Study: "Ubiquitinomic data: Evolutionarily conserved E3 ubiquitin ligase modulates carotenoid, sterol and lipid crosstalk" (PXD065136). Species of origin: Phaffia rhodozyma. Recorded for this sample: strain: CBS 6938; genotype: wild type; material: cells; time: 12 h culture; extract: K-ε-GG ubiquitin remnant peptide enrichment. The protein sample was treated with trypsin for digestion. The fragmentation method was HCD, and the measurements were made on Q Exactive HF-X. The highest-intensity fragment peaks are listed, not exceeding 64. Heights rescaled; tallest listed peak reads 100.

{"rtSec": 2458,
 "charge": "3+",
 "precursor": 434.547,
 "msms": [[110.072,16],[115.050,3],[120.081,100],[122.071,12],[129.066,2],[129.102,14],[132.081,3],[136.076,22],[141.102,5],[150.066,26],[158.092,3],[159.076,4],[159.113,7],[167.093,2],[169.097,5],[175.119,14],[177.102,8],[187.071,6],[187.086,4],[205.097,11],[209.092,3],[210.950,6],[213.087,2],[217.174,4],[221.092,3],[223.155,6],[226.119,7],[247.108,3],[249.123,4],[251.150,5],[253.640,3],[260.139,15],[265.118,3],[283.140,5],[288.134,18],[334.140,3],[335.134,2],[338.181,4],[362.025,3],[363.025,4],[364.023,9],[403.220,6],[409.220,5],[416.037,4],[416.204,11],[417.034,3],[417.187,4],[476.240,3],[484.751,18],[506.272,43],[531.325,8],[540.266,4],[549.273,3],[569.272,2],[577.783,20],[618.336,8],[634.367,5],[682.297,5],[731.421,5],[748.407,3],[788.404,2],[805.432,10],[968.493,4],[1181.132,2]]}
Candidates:
1. FGEYGNKPSFR: 99%
Theoretical neutral mass: 1300.6200 Da; Explained intensity: 56%; Bonds covered: 9 of 10; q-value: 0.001; Termini: one end was not made by the enzyme; Order taken from the database: S9-F10
Annotated peaks:
  120.081 imm(F)
  136.076 imm(Y)
  158.092 y1-NH3
  159.076 internal GE-CO
  175.119 y1
  177.102 a2
  187.071 internal GE
  187.086 b2-H2O
  205.097 b2
  221.092 internal YG
  253.640 y4(2+)
  334.140 b3
  335.134 internal YGN
  403.220 y7(2+)
  409.220 y3
  476.240 y8-NH3(2+)
  484.751 y8(2+)
  506.272 y4
  540.266 y9-H2O(2+)
  549.273 y9(2+)
  569.272 y10-NH3(2+)
  577.783 y10(2+)
  634.367 y5
  748.407 y6
  788.404 y7-NH3
  805.432 y7
  968.493 y8